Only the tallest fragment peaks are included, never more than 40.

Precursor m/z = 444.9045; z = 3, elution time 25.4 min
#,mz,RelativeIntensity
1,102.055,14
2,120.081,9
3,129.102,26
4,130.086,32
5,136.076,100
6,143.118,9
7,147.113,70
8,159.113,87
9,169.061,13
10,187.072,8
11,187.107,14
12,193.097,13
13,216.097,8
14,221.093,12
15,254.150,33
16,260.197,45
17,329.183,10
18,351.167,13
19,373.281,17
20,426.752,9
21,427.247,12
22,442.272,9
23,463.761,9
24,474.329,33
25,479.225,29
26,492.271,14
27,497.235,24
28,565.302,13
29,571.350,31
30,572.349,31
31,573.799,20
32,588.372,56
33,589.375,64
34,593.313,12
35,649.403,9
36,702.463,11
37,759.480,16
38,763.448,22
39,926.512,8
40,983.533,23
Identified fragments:
* 147.113 = y(1)
* 649.403 = y(5)
* 763.448 = y(6)
* 926.512 = y(7)
* 463.761 = y(7)^2
* 983.533 = y(8)
* 492.271 = y(8)^2
* 573.799 = y(9)^2
* 187.107 = b(2)
* 129.102 = y(1)-H2O
* 130.086 = y(1)-NH3
* 159.113 = a(2)
* 193.097 = internal-YG-CO
* 221.093 = internal-YG
* 120.081 = immonium F
* 136.076 = immonium Y
Interpretation: SVYGYNFNLKK - high
Precursor mass error: +3.2 ppm
Matched intensity: 47%
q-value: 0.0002
Protein match: Cys/Met metabolism pyridoxal-phosphate-dependent protein (Celly_3067, F0RDE2)
Protein positions: 137-147
Organism: Cellulophaga lytica
Precursor neutral mass: 1331.692 Da
Order not shown by the fragments: S1-V2, F7-K10

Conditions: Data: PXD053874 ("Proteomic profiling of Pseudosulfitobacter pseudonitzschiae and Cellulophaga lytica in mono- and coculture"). The study's record names Cellulophaga lytica and Pseudosulfitobacter pseudonitzschiae. Recorded for this sample: material: cells from agar colonies; medium: RMAR agar (1.2% agar). Proteolysis was carried out with trypsin. How were the spectra acquired? On Orbitrap Exploris 480, using HCD.